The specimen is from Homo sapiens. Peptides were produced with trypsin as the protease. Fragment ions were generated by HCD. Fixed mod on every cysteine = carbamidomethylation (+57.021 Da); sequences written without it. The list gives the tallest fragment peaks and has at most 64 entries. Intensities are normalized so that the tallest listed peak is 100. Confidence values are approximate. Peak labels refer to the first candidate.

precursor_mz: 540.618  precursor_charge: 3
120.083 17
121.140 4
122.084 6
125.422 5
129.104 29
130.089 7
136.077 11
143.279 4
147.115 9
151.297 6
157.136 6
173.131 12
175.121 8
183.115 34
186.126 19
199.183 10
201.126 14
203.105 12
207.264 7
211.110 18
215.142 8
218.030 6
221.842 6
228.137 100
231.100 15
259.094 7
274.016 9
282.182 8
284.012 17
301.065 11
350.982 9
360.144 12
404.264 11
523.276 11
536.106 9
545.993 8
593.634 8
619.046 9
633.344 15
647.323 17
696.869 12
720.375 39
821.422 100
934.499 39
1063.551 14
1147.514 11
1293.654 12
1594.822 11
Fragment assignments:
175.12 y1
404.26 y3
633.34 y5
720.38 y6
821.42 y7
934.50 y8
1063.55 y9
1293.65 y11
647.32 y11++
696.87 y12++
228.14 b2
523.28 y9-H2O++
211.11 b2-NH3
173.13 internal-VT-CO
183.12 internal-VT-H2O
201.13 internal-VT
203.11 internal-TE-CO
215.14 internal-LT
231.10 internal-TE
259.09 internal-EE
360.14 internal-TEE
Candidate: LNVTEELTSNDKTR (confidence 99%)
Monoisotopic mass: 1618.8162 Da | Explained intensity: 66% | Precursor neutral mass: 1618.832 Da